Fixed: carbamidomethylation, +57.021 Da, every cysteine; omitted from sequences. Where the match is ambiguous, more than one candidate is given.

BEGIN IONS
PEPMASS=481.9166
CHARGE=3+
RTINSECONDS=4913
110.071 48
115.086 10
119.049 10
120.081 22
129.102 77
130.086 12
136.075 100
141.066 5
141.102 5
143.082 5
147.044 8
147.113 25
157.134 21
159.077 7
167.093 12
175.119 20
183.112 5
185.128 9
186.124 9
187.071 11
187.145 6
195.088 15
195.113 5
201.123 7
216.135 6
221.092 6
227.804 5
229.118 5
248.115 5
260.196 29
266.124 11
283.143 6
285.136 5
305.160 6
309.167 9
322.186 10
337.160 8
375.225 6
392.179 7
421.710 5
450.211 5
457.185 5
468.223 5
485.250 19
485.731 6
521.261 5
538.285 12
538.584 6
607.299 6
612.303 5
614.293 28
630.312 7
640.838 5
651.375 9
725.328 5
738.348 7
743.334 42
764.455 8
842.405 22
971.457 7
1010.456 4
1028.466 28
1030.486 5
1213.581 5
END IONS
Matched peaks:
ion	m/z
y1 +K	147.113
y2 +L	260.196
y3 +D	375.225
y4 +Y	538.285
y5 +I	651.375
y6 +L	764.455
y11++	640.838
b2 +YG	221.092
y1-H2O	129.102
y1-NH3	130.086
y4-NH3	521.261
IYD internal	392.179
imm. Y	136.075
Assignment: YGEDSKLIYDLK
Match probability: 99%
PTMs: none
Chemical formula: C66H102N14O22
Theoretical neutral mass: 1442.7293 Da
Precursor error: -0.9 ppm
Explained intensity: 36%
Neutral mass: 1442.728 Da

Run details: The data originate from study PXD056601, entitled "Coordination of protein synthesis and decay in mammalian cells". The sample derives from Mus musculus. The protease used was trypsin. The measurements used Orbitrap Exploris 480 as the mass spectrometer and HCD for fragmentation.